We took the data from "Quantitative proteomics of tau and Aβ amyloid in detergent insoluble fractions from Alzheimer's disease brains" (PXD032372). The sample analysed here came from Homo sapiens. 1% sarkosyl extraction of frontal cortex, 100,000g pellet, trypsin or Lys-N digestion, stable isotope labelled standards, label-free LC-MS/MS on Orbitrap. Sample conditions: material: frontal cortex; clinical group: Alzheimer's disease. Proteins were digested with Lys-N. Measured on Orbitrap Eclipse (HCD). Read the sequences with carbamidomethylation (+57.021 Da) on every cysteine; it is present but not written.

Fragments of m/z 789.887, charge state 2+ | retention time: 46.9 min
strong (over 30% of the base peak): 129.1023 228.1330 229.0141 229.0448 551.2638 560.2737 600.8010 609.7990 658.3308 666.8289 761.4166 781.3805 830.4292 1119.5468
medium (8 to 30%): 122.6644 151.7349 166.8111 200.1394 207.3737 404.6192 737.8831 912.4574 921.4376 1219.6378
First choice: KRNQSFCPTVNLD (90%)
Mods: only the fixed ones; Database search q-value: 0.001; Protein's organism: Homo sapiens
Annotation: internal NL-CO 200.14 | internal NL 228.13 | b9-H2O^2 551.26 | b9^2 560.27 | b10-H2O^2 600.80 | b10^2 609.80 | y6 658.33 | b11^2 666.83 | b6 761.42 | p-NH3^2 781.38 | b7 921.44 | b9 1119.55